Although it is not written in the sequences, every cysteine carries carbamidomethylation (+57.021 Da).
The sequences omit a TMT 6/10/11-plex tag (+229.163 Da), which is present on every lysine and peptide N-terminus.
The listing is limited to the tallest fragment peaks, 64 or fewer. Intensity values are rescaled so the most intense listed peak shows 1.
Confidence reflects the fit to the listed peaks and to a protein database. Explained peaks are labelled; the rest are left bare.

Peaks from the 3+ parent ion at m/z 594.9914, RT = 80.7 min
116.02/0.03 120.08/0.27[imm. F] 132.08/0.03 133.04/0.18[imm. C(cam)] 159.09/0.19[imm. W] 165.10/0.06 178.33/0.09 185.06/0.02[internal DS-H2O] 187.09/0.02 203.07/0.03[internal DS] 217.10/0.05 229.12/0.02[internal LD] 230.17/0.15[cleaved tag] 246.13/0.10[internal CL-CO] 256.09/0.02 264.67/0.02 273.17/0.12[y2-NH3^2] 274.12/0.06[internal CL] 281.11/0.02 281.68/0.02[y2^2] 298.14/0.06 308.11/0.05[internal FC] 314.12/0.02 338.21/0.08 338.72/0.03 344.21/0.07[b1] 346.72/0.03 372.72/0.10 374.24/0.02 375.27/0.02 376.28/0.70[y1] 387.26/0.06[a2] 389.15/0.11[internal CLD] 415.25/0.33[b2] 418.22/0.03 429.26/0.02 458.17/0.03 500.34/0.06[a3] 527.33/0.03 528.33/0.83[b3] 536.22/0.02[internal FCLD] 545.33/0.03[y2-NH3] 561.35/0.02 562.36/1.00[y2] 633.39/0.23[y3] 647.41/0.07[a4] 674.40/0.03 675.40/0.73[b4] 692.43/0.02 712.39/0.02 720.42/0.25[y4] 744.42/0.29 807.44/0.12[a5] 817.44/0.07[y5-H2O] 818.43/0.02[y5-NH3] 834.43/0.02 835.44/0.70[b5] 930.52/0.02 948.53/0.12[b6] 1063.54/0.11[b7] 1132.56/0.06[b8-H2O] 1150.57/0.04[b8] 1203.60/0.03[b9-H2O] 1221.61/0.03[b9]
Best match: NALFCLDSAWK (near certain, 99%)
Mods: only the fixed ones; Theoretical neutral mass: 1781.9540 Da; Precursor mass error: -0.9 ppm; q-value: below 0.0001; Species: Bos taurus; Observed mass: 1781.952 Da

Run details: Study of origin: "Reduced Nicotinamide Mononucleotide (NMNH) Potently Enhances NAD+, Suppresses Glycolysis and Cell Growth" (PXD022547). Organism of origin: Homo sapiens. Sample conditions: material: cultured cells. Proteins were proteolysed with trypsin. MS2 spectra: HCD, acquired on Orbitrap Fusion Lumos.